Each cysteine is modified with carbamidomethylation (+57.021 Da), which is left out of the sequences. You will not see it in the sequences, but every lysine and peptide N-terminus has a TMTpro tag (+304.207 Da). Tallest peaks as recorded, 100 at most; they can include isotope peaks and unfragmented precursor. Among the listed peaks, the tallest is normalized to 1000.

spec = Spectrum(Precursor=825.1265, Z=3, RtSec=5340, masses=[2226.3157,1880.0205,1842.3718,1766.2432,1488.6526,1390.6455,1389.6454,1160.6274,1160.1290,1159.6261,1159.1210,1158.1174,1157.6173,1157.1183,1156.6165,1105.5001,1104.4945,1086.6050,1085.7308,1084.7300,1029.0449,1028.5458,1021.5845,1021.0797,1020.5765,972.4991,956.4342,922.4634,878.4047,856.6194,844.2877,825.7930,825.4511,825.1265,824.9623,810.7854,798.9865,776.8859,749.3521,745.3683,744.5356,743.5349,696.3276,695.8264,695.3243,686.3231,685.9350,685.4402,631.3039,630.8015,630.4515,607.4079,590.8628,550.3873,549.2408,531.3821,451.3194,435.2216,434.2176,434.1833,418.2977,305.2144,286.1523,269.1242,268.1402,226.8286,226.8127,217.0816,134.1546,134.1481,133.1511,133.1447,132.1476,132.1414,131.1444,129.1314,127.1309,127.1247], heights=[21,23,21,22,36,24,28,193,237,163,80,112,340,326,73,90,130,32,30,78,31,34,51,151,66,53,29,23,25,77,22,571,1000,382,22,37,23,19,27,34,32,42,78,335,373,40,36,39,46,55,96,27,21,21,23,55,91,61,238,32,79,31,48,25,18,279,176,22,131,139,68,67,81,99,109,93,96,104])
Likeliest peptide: LIVLLIDERPEEVTDMQR
Confidence: 99%
Runners-up: none
Elemental formula: C102[13C]7H186N26[15N]2O34S
Precursor mass error: -0.2 ppm
Matched intensity: 48%
Precursor neutral mass: 2472.358 Da
Peak identities: 434.2176 y3, 549.2408 y4, 749.3521 y6, 878.4047 y7, 1104.4945 y9, 630.8015 y10(2+), 1389.6454 y11, 695.3243 y11(2+), 922.4634 y15(2+), 1028.5458 y17(2+), 418.2977 b1, 531.3821 b2, 630.4515 b3, 743.5349 b4, 856.6194 b5, 1084.7300 b7, 685.4402 b9(2+), 1020.5765 b15(2+), 286.1523 y2-NH3, 686.3231 y11-H2O(2+), 825.1265 precursor(3+), 217.0816 internal TD, 305.2144 tag ion, 127.1247 tag reporter, 127.1309 tag reporter, 129.1314 tag reporter, 131.1444 tag reporter, 132.1414 tag reporter, 132.1476 tag reporter, 133.1447 tag reporter, 133.1511 tag reporter, 134.1481 tag reporter, 134.1546 tag reporter, 435.2216 y3+i, 631.3039 y10(2+)+i, 695.8264 y11(2+)+i, 696.3276 y11(2+)+2i, 744.5356 b4+i, 1021.0797 b15(2+)+i, 1021.5845 b15(2+)+2i, 1029.0449 y17(2+)+i, 1085.7308 b7+i, 1105.5001 y9+i, 1390.6455 y11+i

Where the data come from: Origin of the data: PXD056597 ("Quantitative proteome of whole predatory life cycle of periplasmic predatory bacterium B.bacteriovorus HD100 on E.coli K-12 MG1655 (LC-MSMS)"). Sample: Bdellovibrio bacteriovorus HD100. Conditions of this sample: strain: HD100 and K-12 MG1655; material: cell pellet; genotype: wild type; medium: Ca/HEPES buffer. Protease for the digest: trypsin. The instrument used was Orbitrap Fusion Lumos.